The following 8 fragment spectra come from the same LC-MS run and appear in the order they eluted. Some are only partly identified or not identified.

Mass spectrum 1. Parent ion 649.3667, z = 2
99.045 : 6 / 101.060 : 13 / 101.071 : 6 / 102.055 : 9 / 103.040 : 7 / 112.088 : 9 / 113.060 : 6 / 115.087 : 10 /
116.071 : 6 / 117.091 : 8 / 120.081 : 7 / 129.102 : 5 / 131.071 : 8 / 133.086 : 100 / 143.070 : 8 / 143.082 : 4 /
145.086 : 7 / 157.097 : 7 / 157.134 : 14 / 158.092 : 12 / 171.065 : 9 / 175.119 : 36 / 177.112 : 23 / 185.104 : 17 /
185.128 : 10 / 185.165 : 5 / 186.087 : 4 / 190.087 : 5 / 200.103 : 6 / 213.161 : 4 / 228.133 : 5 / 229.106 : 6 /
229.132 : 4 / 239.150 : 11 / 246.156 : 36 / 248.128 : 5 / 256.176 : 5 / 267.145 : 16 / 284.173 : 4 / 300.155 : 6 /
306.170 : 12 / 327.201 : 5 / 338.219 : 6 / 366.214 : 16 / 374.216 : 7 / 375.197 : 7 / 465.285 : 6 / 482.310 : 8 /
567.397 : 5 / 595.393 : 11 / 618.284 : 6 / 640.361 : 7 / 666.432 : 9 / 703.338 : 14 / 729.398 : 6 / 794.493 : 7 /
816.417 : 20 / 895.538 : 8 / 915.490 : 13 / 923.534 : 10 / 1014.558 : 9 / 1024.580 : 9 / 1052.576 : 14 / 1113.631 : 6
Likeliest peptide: GVVLLDTPEQAR
Confidence in the match: 50%
Runners-up: PLDTAGVLREAR 5%; other 45%
More than one sequence is compatible with the scan.
Fragment assignments under the best match: 101.071 -> imm. Q, 102.055 -> imm. E, 112.088 -> imm. R-NH3, 129.102 -> a2, 157.097 -> b2, 158.092 -> y1-NH3, 175.119 -> y1, 229.132 -> y2-NH3, 246.156 -> y2, 374.216 -> y3, 640.361 -> precursor-H2O^2+

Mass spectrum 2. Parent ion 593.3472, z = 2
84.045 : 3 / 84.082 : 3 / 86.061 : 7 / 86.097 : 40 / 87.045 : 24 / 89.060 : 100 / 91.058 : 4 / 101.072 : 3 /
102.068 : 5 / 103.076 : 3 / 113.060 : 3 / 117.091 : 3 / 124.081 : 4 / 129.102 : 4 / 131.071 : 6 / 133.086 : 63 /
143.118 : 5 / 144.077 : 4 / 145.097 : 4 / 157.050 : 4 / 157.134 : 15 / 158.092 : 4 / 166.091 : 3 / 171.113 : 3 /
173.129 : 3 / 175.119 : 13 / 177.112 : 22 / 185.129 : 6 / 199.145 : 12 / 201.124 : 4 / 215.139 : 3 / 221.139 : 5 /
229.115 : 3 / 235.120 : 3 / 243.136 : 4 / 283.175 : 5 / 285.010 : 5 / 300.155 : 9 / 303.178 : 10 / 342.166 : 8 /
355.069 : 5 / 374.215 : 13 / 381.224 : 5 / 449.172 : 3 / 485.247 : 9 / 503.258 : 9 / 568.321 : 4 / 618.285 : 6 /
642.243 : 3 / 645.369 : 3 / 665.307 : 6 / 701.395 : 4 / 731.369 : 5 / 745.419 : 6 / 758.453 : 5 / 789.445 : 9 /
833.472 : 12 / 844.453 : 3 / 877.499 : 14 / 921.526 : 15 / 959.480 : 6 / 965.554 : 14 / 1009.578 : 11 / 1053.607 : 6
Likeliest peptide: AGVTVITLGAQR
Confidence in the match: 90%
Runners-up: none
Elemental formula: C51H92N16O16 | Mass error: -6.6 ppm | Source protein: FtsK domain-containing protein (MSMEI_0062, I7G2E5) | Order not shown by the fragments: A1-V5, T7-G9
Fragment assignments: 84.045 -> imm. Q-NH3, 86.097 -> imm. L/I, 101.072 -> a2, 158.092 -> y1-NH3, 175.119 -> y1, 303.178 -> y2, 374.215 -> y3, 645.369 -> y6, 758.453 -> y7

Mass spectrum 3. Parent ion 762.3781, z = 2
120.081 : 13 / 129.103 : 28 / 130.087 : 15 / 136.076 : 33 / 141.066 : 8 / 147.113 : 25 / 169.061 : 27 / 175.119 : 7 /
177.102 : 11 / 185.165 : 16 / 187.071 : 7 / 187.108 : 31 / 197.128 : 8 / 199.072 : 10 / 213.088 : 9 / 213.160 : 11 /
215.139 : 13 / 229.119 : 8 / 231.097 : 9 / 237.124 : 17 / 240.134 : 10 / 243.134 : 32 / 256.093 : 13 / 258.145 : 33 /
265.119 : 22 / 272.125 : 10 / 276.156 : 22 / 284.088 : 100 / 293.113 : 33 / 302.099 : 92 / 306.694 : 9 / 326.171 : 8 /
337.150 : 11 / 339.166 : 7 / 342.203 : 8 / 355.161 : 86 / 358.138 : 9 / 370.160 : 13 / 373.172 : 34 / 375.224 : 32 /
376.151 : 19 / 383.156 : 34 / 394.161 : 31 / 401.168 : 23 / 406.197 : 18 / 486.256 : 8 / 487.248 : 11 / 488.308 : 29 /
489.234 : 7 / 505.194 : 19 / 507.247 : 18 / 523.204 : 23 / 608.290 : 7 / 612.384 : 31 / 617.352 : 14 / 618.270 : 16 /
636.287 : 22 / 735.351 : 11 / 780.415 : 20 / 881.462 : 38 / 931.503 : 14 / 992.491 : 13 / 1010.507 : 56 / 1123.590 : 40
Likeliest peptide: EGDVIETYELVEK
Confidence in the match: 99%
Runners-up: none
Elemental formula: C67H106N14O26 | Mass error: +0.9 ppm | Source protein: Translation initiation factor IF-2 (infB, I7FJV9) | Order not shown by the fragments: E1-G2
Fragment assignments: 129.103 -> y1-H2O, 130.087 -> y1-NH3, 136.076 -> imm. Y, 147.113 -> y1, 169.061 -> b2-H2O, 185.165 -> int(VI-CO), 187.071 -> b2, 213.088 -> int(ET-H2O), 213.160 -> int(VI), 215.139 -> int(IE-CO), 229.119 -> int(VE), 231.097 -> int(ET), 237.124 -> int(TY-CO), 243.134 -> int(IE), 258.145 -> y2-H2O, 265.119 -> int(TY), 272.125 -> int(GDV), 276.156 -> y2, 284.088 -> b3-H2O, 293.113 -> int(YE), 302.099 -> b3, 342.203 -> int(VIE), 373.172 -> a4, 375.224 -> y3, 376.151 -> int(ETY-H2O), 383.156 -> b4-H2O, 394.161 -> int(ETY), 401.168 -> b4, 406.197 -> int(YEL), 488.308 -> y4, 507.247 -> int(IETY), 523.204 -> int(ETYE), 617.352 -> y5, 780.415 -> y6, 881.462 -> y7, 992.491 -> y8-H2O, 1010.507 -> y8, 1123.590 -> y9

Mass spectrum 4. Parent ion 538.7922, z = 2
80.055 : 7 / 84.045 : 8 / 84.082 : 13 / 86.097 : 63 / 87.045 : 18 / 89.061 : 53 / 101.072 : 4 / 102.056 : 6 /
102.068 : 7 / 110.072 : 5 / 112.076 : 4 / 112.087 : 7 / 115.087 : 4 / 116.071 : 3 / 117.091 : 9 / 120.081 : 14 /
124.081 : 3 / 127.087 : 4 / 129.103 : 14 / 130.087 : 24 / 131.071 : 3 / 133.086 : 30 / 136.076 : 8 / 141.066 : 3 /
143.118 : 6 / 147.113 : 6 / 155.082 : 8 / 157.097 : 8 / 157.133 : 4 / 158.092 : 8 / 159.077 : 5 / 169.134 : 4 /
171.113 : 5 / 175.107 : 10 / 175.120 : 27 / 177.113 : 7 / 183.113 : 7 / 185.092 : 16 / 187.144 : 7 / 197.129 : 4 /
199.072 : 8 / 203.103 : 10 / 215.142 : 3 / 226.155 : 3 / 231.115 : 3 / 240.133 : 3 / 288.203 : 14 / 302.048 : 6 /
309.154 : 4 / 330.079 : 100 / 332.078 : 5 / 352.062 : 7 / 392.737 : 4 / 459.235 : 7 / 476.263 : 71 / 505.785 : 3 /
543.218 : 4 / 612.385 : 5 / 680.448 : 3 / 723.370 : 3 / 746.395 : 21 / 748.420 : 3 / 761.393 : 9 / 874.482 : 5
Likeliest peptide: TTLGLDPGFR
Confidence in the match: 90%
Runners-up: none
Elemental formula: C48H77N13O15 | Mass error: +3.4 ppm | Order not shown by the fragments: G4-D6, P7-F9
Fragment assignments: 86.097 -> imm. L/I, 112.087 -> imm. R-NH3, 120.081 -> imm. F, 158.092 -> y1-NH3, 175.107 -> a2, 175.120 -> y1, 185.092 -> b2-H2O, 203.103 -> b2, 459.235 -> y4-NH3, 476.263 -> y4, 761.393 -> y7, 874.482 -> y8

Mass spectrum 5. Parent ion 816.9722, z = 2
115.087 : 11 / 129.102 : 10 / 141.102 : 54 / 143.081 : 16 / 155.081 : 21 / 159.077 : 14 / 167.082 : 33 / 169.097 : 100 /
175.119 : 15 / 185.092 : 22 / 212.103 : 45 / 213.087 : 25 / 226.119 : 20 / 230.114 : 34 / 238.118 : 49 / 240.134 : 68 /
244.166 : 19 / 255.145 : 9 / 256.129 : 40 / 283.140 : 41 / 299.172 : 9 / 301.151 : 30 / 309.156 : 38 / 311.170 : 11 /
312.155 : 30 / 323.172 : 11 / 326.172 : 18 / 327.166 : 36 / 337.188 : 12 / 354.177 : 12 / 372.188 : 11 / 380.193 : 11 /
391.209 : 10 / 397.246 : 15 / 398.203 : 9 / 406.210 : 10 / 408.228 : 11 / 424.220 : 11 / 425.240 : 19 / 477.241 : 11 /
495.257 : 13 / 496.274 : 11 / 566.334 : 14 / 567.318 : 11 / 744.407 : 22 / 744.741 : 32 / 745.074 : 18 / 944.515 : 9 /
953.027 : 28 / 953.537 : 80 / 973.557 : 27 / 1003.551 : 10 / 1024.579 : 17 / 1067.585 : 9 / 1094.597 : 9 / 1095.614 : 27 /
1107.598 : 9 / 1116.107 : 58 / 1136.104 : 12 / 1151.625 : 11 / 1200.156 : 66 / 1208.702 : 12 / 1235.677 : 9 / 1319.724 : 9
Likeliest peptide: IPDVIAAPPGIVTVDR
Confidence in the match: 90%
Runners-up: none
Elemental formula: C74H125N19O22 | Mass error: +3.2 ppm | Order not shown by the fragments: I1-D3, P8-D15
Fragment assignments: 175.119 -> y1, 326.172 -> b3, 372.188 -> y3-NH3, 397.246 -> a4, 425.240 -> b4, 953.537 -> y9, 1024.579 -> y10, 1095.614 -> y11, 1208.702 -> y12

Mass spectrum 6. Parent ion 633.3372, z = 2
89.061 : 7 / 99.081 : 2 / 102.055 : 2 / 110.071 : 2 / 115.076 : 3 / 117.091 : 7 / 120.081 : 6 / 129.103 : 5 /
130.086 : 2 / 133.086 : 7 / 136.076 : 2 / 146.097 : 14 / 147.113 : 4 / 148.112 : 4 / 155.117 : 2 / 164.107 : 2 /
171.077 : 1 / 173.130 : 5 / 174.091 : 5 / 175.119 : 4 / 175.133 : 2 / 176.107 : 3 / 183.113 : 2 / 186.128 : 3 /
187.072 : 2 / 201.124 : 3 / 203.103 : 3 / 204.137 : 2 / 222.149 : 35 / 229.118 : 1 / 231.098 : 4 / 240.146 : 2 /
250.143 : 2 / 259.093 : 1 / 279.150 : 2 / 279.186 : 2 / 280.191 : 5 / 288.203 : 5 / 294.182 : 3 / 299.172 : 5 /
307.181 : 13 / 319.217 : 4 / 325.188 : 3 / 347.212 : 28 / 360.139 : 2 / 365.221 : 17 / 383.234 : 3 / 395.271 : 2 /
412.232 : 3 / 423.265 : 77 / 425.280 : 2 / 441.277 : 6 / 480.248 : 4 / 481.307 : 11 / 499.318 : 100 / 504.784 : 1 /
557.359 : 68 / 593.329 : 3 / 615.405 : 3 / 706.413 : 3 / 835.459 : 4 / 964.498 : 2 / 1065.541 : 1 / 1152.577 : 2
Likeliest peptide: LSTEELLDAFK
Confidence in the match: 90%
Runners-up: none
Elemental formula: C57H92N12O20 | Mass error: +3.8 ppm | Source protein: Large ribosomal subunit protein bL12 (rplL, I7G5C1) | Order not shown by the fragments: none
Fragment assignments: 102.055 -> imm. E, 120.081 -> imm. F, 129.103 -> y1-H2O, 130.086 -> y1-NH3, 147.113 -> y1, 173.130 -> a2, 183.113 -> b2-H2O, 201.124 -> b2, 294.182 -> y2, 365.221 -> y3, 480.248 -> y4, 593.329 -> y5, 706.413 -> y6, 835.459 -> y7, 964.498 -> y8, 1065.541 -> y9, 1152.577 -> y10

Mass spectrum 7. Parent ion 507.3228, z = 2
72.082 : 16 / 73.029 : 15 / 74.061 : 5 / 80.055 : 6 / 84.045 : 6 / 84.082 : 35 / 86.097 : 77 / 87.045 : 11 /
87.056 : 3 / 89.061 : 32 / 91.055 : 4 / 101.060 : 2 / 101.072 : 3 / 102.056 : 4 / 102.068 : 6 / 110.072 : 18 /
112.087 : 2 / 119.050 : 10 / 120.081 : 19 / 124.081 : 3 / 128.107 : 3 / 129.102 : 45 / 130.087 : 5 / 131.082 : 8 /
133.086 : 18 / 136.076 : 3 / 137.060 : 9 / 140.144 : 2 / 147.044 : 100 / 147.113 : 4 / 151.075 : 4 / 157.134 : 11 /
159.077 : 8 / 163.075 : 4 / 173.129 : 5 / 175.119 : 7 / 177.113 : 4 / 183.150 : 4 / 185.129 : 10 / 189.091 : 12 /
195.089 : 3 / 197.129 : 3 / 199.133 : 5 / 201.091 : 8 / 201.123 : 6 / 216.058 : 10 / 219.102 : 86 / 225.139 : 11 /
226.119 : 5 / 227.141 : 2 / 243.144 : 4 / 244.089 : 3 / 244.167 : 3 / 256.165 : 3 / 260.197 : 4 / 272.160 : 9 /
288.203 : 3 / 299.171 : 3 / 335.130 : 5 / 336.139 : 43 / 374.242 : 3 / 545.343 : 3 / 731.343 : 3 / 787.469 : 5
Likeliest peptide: SALALALNKL
Confidence in the match: 90%
Runners-up: none
Elemental formula: C46H84N12O13 | Mass error: +2.9 ppm | Source protein: Small ribosomal subunit protein bS20 (rpsT, A0R102) | Order not shown by the fragments: S1-A2, A4-L7, K9-L10
Fragment assignments: 84.082 -> imm. K-NH3, 86.097 -> imm. L/I, 87.056 -> imm. N, 131.082 -> a2, 159.077 -> b2, 244.167 -> a3, 260.197 -> y2, 272.160 -> b3, 374.242 -> y3

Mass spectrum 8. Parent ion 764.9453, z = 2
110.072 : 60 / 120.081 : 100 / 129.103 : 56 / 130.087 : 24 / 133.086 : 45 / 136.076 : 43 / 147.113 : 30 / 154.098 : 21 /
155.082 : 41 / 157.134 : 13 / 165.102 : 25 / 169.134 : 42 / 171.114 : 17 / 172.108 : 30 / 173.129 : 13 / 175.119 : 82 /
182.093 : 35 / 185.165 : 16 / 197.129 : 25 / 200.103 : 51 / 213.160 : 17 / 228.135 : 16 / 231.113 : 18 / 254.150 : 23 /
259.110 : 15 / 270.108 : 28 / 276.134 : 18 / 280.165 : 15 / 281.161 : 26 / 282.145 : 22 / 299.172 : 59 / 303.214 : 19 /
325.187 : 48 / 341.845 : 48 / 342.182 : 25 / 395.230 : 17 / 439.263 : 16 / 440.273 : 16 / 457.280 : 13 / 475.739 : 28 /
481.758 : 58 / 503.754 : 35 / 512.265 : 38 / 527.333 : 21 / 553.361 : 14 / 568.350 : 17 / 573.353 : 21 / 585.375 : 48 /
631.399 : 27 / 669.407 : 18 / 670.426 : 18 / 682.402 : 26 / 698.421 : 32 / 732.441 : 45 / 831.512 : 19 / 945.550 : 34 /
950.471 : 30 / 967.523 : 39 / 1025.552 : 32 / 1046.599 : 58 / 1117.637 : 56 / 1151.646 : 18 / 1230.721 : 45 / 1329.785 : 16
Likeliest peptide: QAVLATNVFPSLLR
Confidence in the match: 99%
Runners-up: none
Elemental formula: C70H117N19O19 | Mass error: -0.8 ppm | Order not shown by the fragments: Q1-A2, P10-L13
Fragment assignments: 120.081 -> imm. F, 172.108 -> a2, 175.119 -> y1, 182.093 -> b2-H2O, 200.103 -> b2, 281.161 -> b3-H2O, 282.145 -> b3-NH3, 299.172 -> b3, 395.230 -> b4-NH3, 568.350 -> y5-NH3, 585.375 -> y5, 732.441 -> y6, 831.512 -> y7, 945.550 -> y8, 1046.599 -> y9, 1117.637 -> y10, 1230.721 -> y11, 1329.785 -> y12

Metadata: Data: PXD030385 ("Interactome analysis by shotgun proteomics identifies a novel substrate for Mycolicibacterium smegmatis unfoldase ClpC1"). The sample was taken from Mycolicibacterium smegmatis MC2 155. Sample conditions: strain: MC2155; treatment: anti-FLAG co-immunoprecipitation. The digesting enzyme was trypsin. Mass spectrometer used: Q Exactive.